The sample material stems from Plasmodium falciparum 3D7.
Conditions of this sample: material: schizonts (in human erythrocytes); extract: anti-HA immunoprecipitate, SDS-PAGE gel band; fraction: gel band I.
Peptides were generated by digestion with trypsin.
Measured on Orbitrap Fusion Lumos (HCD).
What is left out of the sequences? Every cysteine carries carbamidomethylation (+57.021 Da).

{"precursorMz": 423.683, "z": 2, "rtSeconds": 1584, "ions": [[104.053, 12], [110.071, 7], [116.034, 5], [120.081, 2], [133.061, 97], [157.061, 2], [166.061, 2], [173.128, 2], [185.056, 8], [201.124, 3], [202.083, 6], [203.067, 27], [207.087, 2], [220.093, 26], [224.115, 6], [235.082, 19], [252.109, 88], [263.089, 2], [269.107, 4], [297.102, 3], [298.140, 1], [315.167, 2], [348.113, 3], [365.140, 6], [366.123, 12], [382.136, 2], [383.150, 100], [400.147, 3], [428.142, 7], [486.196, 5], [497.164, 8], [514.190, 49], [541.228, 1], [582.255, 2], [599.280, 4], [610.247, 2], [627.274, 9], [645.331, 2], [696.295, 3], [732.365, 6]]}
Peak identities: y1 +N at 133.061, y2 +S at 220.093, b2 +NH at 252.109, b3 +M at 383.150, b4 +M at 514.190, b5 +L at 627.274, y1-NH3 at 116.034, y2-H2O at 202.083, y2-NH3 at 203.067, y3-H2O at 315.167, b2-NH3 at 235.082, b3-H2O at 365.140, b3-NH3 at 366.123, b4-NH3 at 497.164, b5-NH3 at 610.247, b6-H2O at 696.295, a2 at 224.115, a4 at 486.196, a5 at 599.280, internal-LS-CO at 173.128, internal-LS at 201.124, internal-MM at 263.089, internal-HM at 269.107, internal-HMM at 400.147, M immonium at 104.053, H immonium at 110.071
Assignment: NHMMLSN, 99%
Formula: C33H55N11O11S2; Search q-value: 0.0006; Measured neutral mass: 845.351 Da; Termini: one end was not made by the enzyme; Order taken from the database: N1-H2